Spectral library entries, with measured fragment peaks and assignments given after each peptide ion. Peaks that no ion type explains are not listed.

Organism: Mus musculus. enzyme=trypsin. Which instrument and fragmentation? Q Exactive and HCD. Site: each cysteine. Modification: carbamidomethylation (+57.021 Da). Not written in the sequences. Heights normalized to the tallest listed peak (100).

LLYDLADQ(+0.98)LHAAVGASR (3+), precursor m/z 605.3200
136.075 : 64 imm Y
158.091 : 6 y1-NH3
175.118 : 15 y1
199.180 : 100 a2
201.122 : 18 internal-DL-CO
227.175 : 30 b2
229.118 : 8 internal-DL
245.076 : 6 internal-DQ(+0.98)
249.159 : 9 internal-LY-CO
251.101 : 12 internal-YD-CO
277.154 : 6 internal-LY
279.096 : 26 internal-YD
300.154 : 10 internal-DLA
316.113 : 8 internal-ADQ(+0.98)
384.708 : 20 y8^2+
390.209 : 29 y4
392.179 : 24 internal-LYD
415.182 : 7 internal-DLAD
441.249 : 6 y9^2+
489.278 : 16 y5
560.314 : 33 y6
598.805 : 18 y12^2+
631.351 : 70 y7
655.346 : 10 y13^2+
655.843 : 12 y13^2+ 13C
712.862 : 24 b13^2+
751.380 : 6 y8-NH3
768.408 : 68 y8
794.393 : 29 y15^2+
881.495 : 27 y9
1010.533 : 13 y10
1125.566 : 26 y11
1196.603 : 22 y12
Probability correct: 99%